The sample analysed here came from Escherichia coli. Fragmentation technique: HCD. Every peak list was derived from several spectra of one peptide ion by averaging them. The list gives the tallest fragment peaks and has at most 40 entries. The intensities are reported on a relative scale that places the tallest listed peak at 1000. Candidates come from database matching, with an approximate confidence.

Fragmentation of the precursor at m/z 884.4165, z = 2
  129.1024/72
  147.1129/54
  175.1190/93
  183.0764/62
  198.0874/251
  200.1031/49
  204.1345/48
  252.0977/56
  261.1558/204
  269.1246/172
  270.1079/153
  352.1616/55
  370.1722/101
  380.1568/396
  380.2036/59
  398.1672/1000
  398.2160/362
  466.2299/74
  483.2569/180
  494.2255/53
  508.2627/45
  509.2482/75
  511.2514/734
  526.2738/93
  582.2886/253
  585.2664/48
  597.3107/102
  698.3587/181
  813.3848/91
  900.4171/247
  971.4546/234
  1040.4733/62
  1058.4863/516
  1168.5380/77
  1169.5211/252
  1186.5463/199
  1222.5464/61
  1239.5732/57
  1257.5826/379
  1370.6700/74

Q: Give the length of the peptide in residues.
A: A total of 18 residues.

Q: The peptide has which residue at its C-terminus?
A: K = lysine.

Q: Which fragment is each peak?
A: y1 at 147.1129 | y2 at 204.1345 | y3 at 261.1558 | y4 at 398.2160 | y5 at 526.2738 | y6 at 597.3107 | y7 at 698.3587 | y8 at 813.3848 | y9 at 900.4171 | y10 at 971.4546 | y11 at 1058.4863 | y12 at 1186.5463 | y13 at 1257.5826 | b2 at 183.0764 | b3 at 270.1079 | b4 at 398.1672 | b5 at 511.2514 | b6 at 582.2886 | y1-H2O at 129.1024 | y4-H2O at 380.2036 | y5-NH3 at 509.2482 | y11-H2O at 1040.4733 | y12-H2O at 1168.5380 | y12-NH3 at 1169.5211 | y12-NH3²⁺ at 585.2664 | y13-H2O at 1239.5732 | b3-H2O at 252.0977 | b4-H2O at 380.1568 | b5-NH3 at 494.2255 | a4 at 370.1722 | a5 at 483.2569 | AQ internal at 200.1031

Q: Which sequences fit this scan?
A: Q[Gln->pyro-Glu]ASQLAQSASDTAQHGGK
Match confidence: almost certain
Not ruled out: none close

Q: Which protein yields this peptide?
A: Methyl-accepting chemotaxis protein II (tar, P07017), residues 323 to 340.